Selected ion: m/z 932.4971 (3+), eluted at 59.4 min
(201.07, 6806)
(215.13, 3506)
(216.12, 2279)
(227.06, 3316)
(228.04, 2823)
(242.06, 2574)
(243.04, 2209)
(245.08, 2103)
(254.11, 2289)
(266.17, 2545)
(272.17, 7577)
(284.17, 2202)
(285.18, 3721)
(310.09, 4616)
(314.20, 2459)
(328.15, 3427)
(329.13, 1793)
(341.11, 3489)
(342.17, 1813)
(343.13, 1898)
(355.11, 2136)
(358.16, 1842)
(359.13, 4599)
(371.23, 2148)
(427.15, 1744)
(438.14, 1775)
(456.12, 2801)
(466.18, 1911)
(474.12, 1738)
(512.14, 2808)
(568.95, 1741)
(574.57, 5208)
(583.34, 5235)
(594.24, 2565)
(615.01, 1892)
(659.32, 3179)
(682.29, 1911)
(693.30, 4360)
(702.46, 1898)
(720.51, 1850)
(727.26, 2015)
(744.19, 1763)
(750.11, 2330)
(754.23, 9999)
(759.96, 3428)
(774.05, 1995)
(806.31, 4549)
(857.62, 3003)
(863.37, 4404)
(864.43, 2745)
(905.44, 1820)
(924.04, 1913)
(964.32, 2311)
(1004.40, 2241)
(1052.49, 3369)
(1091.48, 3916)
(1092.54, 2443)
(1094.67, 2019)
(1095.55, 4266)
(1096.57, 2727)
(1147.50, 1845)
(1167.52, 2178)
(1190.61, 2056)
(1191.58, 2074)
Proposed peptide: TLNHQVGITNSIPETVSFLELFHAK
Estimated confidence: 98%
PTMs: none
Chemical formula: C127H199N33O38
Calculated mass: 2794.4654 Da
Backbone bonds with an ion: 12 of 24
From protein: ESX secretion system protein YukB (yukB, C0SPA7)
Taxon: Bacillus subtilis
Observed mass: 2794.469 Da
Residues whose order the peaks leave open: T1-L2, N3-H4, G7-I8, N10-S11, I12-T15, L19-F22, H23-K25
Fragment assignments: y2-NH3 201.07 | b2 215.13 | y3 355.11 | a4 438.14 | b4 466.18 | b11++ 583.34 | b5 594.24 | b6 693.30 | y7 857.62 | b8 863.37 | b8 iso1 864.43 | b9 964.32 | y8 1004.40 | y19++ 1052.49 | y9 1091.48 | y9 iso1 1092.54 | b21++ or b11-H2O 1147.50 | y10 1190.61

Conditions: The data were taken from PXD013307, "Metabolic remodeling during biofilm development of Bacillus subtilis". The sample is from Bacillus subtilis subsp. subtilis NCIB 3610 = ATCC 6051 = DSM 10. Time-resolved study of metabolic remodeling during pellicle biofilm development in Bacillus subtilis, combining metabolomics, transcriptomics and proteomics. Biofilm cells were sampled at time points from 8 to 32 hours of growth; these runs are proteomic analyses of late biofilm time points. Conditions of this sample: strain: NCIB 3610; material: pellicle biofilm cells; time: 28 h. Proteins were digested with trypsin. Dissociation method: HCD. The fragment scans are low resolution (about ±0.5 m/z).